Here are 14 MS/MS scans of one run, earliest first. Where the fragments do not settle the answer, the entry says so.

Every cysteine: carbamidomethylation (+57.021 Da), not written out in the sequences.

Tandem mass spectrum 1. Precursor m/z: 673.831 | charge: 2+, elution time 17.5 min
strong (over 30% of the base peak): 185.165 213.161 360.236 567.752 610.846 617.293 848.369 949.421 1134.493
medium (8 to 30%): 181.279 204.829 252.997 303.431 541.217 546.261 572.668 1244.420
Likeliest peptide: LVGQTEDEN[+0.9840]GKR [probable, 90%]
Explained intensity: 62% | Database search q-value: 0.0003 | Residues whose order the peaks leave open: G3-Q4, E6-N9, G10-R12
Ion assignments: 360.236: y3; 848.369: y7; 949.421: y8; 1134.493: y10; 567.752: y10^2+; 617.293: y11^2+; 213.161: b2; 185.165: a2

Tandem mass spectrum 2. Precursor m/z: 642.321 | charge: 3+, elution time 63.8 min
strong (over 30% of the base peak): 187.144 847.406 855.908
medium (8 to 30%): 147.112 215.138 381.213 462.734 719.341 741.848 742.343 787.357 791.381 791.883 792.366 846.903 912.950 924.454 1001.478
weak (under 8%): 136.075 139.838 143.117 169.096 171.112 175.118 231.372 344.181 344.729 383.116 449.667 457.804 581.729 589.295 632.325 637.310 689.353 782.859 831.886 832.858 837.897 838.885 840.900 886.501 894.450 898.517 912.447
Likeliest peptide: unknown

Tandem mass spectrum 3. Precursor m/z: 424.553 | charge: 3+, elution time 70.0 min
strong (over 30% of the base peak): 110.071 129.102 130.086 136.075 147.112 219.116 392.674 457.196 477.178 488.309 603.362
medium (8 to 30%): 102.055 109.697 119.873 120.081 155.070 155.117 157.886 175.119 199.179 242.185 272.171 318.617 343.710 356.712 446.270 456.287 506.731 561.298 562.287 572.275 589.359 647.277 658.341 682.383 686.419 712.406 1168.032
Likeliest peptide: M[+15.9949]FE[-18.0106]AIGHEVLK [probable, 85%]
Explained intensity: 50% | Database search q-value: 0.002 | Residues whose order the peaks leave open: M1-A4
Ion assignments: 147.112: y1; 488.309: y4; 682.383: y6; 477.178: b4; 647.277: b6; 392.674: b7^2+; 457.196: b8^2+; 506.731: b9^2+; 129.102: y1-H2O; 130.086: y1-NH3; 242.185: y2-H2O; 102.055: immonium E; 110.071: immonium H; 120.081: immonium F

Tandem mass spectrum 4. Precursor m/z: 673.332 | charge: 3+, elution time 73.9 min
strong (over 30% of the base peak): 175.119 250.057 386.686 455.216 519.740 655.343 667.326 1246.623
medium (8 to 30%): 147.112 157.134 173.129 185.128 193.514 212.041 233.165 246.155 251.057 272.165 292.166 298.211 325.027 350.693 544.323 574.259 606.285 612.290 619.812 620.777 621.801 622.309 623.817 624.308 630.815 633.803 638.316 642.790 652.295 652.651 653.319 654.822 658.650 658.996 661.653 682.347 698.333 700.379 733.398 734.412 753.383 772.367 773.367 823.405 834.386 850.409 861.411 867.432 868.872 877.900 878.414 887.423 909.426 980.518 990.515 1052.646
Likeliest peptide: ALILHADHELNASTFTAR and a calcium ion in place of two protons (+37.947 Da), position not fixed by the fragments [probable, 90%]
Ion assignments: 175.119: y1; 246.155: y2; 682.347: y6; 753.383: y7; 867.432: y8; 980.518: y9; 1246.623: y11; 623.817: y11^2+; 574.259: y15^3+; 185.128: b2; 298.211: b3; 772.367: b7; 386.686: b7^2+; 909.426: b8; 455.216: b8^2+; 519.740: b9^2+; 850.409: y8-NH3; 877.900: b16-H2O^2+; 878.414: b16-NH3^2+; 157.134: a2; 667.326: parent-H2O^3+

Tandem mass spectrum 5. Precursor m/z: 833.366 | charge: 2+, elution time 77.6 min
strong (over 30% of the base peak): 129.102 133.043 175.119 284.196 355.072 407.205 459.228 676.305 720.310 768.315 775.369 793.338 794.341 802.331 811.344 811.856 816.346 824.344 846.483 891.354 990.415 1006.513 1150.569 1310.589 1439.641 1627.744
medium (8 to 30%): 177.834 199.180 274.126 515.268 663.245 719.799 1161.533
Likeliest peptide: LNPNEAVDVPGDMTR with a calcium ion in place of two protons (+37.947 Da) (unlocalised) [possible, 40%]
Ion assignments: 175.119: y1; 407.205: y3; 676.305: y6; 775.369: y7; 719.799: y13^2+; 891.354: b8; 990.415: b9; 768.315: y14-NH3^2+; 824.344: parent-H2O^2+

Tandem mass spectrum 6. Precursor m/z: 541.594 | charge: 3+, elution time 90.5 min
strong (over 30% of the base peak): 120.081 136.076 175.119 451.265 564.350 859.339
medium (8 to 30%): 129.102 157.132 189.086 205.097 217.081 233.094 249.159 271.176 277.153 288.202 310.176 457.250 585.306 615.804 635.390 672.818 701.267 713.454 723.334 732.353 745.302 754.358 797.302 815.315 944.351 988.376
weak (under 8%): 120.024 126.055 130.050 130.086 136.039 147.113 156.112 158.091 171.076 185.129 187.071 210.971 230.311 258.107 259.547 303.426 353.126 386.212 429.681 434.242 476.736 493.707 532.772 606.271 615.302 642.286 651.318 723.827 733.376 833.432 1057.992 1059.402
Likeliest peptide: IYDTVENEAIYIR, carrying an aluminium ion in place of three protons (+23.958 Da) at an undetermined site [probable, 90%]
Ion assignments: 175.119: y1; 288.202: y2; 451.265: y3; 564.350: y4; 635.390: y5; 277.153: b2; 745.302: b6; 859.339: b7; 988.376: b8; 1059.402: b9; 158.091: y1-NH3; 271.176: y2-NH3; 434.242: y3-NH3; 249.159: a2; 157.132: int(AI-CO); 185.129: int(AI); 136.076: immonium Y

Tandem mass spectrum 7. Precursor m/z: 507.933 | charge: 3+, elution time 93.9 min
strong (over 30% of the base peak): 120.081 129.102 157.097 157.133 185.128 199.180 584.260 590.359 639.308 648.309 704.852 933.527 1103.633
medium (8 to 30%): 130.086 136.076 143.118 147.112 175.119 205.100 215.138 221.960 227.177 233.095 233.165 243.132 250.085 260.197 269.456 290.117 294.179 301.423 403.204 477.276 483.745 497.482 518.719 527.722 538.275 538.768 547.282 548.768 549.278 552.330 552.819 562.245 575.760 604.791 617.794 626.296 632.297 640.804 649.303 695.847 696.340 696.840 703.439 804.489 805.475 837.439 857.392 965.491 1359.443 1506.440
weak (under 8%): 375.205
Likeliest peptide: IISDQATVGLPELK + a calcium ion in place of two protons (+37.947 Da) (site open) [probable, 90%]
Ion assignments: 147.112: y1; 260.197: y2; 965.491: y9; 547.282: y10^2+; 604.791: y11^2+; 648.309: y12^2+; 704.852: y13^2+; 227.177: b2; 129.102: y1-H2O; 130.086: y1-NH3; 538.275: y10-H2O^2+; 538.768: y10-NH3^2+; 639.308: y12-H2O^2+; 695.847: y13-H2O^2+; 696.340: y13-NH3^2+; 199.180: a2; 696.840: y13-NH3^2+ isotope

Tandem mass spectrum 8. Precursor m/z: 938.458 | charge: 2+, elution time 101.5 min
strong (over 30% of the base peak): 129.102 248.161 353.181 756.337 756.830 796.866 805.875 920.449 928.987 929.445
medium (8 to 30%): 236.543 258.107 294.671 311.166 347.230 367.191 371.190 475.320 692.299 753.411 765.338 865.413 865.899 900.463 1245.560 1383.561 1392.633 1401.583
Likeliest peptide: EQLIFPEIDYDKVTK with a calcium ion in place of two protons (+37.947 Da); the site is not settled [probable, 90%]
Ion assignments: 248.161: y2; 347.230: y3; 475.320: y4; 753.411: y6; 1245.560: y10; 1392.633: y11; 258.107: b2; 371.190: b3; 1401.583: b11; 765.338: b12^2+; 865.413: b14^2+; 129.102: y1-H2O; 353.181: b3-H2O; 1383.561: b11-H2O; 756.337: b12-H2O^2+; 756.830: b12-NH3^2+; 805.875: b13-H2O^2+; 929.445: parent-H2O^2+

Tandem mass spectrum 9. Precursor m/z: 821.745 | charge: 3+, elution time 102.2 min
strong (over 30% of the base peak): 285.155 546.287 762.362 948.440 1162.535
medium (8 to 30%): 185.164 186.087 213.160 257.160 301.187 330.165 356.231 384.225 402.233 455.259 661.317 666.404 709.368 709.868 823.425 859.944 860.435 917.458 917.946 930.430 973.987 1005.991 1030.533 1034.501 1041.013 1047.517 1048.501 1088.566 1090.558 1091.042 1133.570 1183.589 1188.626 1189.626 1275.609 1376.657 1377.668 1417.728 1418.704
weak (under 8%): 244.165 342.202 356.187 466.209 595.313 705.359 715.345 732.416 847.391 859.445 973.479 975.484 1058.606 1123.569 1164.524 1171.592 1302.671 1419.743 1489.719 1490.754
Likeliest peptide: TDGELIDYFGGRQ[+0.9840]DIDHQLIR selected as M+1 [possible, 55%]
Ion assignments: 666.404: y5; 859.944: y14^2+; 917.458: y15^2+; 973.987: y16^2+; 1030.533: y17^2+; 1123.569: y19^2+

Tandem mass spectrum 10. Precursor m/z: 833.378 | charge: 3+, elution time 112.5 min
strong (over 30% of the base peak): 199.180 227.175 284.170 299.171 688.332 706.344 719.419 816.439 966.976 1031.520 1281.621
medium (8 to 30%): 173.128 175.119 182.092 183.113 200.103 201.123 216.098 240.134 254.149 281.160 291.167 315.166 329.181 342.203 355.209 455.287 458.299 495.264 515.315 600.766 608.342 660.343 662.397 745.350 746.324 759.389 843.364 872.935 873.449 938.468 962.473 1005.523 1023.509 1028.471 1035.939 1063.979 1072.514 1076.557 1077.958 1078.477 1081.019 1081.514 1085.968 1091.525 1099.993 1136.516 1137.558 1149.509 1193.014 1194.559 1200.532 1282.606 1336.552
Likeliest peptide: no reliable match

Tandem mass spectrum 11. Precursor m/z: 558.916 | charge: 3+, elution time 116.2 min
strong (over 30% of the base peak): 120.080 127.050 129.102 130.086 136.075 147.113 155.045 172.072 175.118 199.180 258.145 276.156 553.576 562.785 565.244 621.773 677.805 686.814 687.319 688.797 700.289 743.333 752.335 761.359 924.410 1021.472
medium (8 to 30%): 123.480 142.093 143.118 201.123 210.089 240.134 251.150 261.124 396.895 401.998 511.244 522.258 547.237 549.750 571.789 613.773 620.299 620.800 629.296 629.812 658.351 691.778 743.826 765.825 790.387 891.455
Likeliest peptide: GNMDDVFINIIEEK + a calcium ion in place of two protons (+37.947 Da) (site open) [probable, 90%]
Ion assignments: 147.113: y1; 276.156: y2; 522.258: y8^2+; 571.789: y9^2+; 629.296: y10^2+; 686.814: y11^2+; 752.335: y12^2+; 172.072: b2; 129.102: y1-H2O; 130.086: y1-NH3; 258.145: y2-H2O; 562.785: y9-H2O^2+; 620.299: y10-H2O^2+; 620.800: y10-NH3^2+; 677.805: y11-H2O^2+; 743.333: y12-H2O^2+; 743.826: y12-NH3^2+; 155.045: b2-NH3; 120.080: immonium F; 687.319: y11^2+ isotope

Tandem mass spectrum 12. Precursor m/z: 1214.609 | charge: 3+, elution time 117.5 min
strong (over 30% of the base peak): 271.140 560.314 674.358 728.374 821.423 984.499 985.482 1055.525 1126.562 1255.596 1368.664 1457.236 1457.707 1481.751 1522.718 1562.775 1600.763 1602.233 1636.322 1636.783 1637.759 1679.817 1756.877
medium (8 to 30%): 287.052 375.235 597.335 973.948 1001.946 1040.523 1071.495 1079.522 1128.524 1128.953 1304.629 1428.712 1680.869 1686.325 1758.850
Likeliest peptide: AQAVAGVMGGAESEVRDDTTTILLEAAYFNGQTVR selected as M+1 [probable, 90%]
Explained intensity: 63% | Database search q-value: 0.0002 | Residues whose order the peaks leave open: A1-A3, G6-V7, G10-I22, G31-Q32, T33-R35
Ion assignments: 375.235: y3; 560.314: y5; 674.358: y6; 821.423: y7; 984.499: y8; 1055.525: y9; 1126.562: y10; 1255.596: y11; 1368.664: y12; 1481.751: y13; 1428.712: y26^2+; 1457.236: y27^2+; 1522.718: y28^2+; 1600.763: y30^2+; 1636.322: y31^2+; 271.140: b3; 597.335: b7; 728.374: b8; 1071.495: b22-H2O^2+; 1128.524: b23-NH3^2+

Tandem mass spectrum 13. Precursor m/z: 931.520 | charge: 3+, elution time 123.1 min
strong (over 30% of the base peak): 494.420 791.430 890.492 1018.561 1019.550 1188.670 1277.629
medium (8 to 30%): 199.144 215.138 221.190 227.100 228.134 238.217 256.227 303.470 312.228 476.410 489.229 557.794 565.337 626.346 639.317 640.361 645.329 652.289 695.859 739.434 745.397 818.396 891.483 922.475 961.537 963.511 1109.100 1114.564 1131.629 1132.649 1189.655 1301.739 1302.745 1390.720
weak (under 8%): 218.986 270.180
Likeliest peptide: VVLAGGELPYDYLVIGLGAVPETFGIK selected as M+2 [confident, 99%]
Explained intensity: 55% | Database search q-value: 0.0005 | Residues whose order the peaks leave open: A4-E7, P9-D11, P21-E22, T23-K27
Ion assignments: 565.337: y5; 791.430: y7; 890.492: y8; 961.537: y9; 1018.561: y10; 1131.629: y11; 1188.670: y12; 1301.739: y13; 199.144: b2; 312.228: b3; 626.346: b7; 739.434: b8; 1114.564: b11; 1277.629: b12; 1390.720: b13; 228.134: int(GLG); 270.180: int(VIG); 1302.745: y13 isotope

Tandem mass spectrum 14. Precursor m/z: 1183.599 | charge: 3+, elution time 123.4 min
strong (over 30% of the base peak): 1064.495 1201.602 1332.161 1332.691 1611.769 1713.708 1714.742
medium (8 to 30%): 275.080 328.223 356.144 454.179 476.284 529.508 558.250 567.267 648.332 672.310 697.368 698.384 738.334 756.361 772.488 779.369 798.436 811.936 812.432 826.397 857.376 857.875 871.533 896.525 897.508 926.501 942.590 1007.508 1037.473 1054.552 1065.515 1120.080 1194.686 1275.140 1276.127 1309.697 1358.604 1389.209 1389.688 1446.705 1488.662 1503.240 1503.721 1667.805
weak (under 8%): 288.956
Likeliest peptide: TIISEN[+0.9840]NLNFYMTAAAELLEDHDAVTVVAAAIK [possible, 45%]; TIISENN[+0.9840]LNFYMTAAAELLEDHDAVTVVAAAIK [unlikely, 30%]; TIISENNLN[+0.9840]FYMTAAAELLEDHDAVTVVAAAIK [unlikely, 10%]
These differ only in where the modification sits.
Ion assignments, taking the likeliest candidate: 772.488: y8; 942.590: y10; 1194.686: y12; 1309.697: y13; 1054.552: y21^2+; 1120.080: y22^2+; 1201.602: y23^2+; 1275.140: y24^2+; 1332.161: y25^2+; 1503.240: y28^2+; 1667.805: y31^2+; 328.223: b3

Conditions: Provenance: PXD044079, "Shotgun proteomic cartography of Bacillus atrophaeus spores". The biological material was derived from Bacillus atrophaeus ATCC 9372. Recorded for this sample: strain: ATCC 9372; material: spores; extract: SDS-PAGE single band, trypsin digest. Enzyme used for proteolysis: trypsin. MS instrument: Q Exactive HF.